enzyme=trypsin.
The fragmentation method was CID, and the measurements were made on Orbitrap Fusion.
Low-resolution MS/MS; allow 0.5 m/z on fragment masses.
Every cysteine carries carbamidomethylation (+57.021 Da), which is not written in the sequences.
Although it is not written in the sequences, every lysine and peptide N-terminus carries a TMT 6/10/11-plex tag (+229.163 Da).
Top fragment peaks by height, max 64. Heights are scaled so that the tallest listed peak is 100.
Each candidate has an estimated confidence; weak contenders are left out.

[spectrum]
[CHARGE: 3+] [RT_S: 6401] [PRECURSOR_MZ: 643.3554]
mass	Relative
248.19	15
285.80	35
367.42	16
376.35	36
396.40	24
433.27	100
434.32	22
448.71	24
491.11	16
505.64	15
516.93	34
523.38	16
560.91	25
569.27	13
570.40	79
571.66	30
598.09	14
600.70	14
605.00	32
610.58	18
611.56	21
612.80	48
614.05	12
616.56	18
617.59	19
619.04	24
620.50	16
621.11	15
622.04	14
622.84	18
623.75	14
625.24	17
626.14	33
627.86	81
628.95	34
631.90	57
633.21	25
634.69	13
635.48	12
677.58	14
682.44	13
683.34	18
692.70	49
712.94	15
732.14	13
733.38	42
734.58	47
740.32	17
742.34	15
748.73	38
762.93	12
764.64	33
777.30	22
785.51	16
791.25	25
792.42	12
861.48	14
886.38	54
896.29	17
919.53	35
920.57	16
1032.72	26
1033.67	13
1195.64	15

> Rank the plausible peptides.
EWFVQLYYHGK (confidence 0.99)

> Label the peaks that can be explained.
| m/z | ion |
|---|---|
| 285.80 | y3^2 |
| 367.42 | y4^2 |
| 376.35 | y1 |
| 433.27 | y2 |
| 434.32 | y2+i |
| 448.71 | y5^2 |
| 505.64 | y6^2 |
| 516.93 | b6^2 |
| 569.27 | y7^2 |
| 570.40 | y3 |
| 619.04 | y8^2 |
| 692.70 | y9^2 |
| 733.38 | y4 |
| 748.73 | b9^2 |
| 777.30 | b10^2 or y10-NH3^2 |
| 785.51 | y10^2 |
| 919.53 | b5 |
| 920.57 | b5+i |
| 1032.72 | b6 |
| 1033.67 | b6+i |
| 1195.64 | b7 |

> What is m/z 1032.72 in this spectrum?
At m/z 1032.72 the ion is b6, which denotes the first 6 residues (EWFVQL), charge 1+.

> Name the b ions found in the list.
b5, b6, b7 and b9.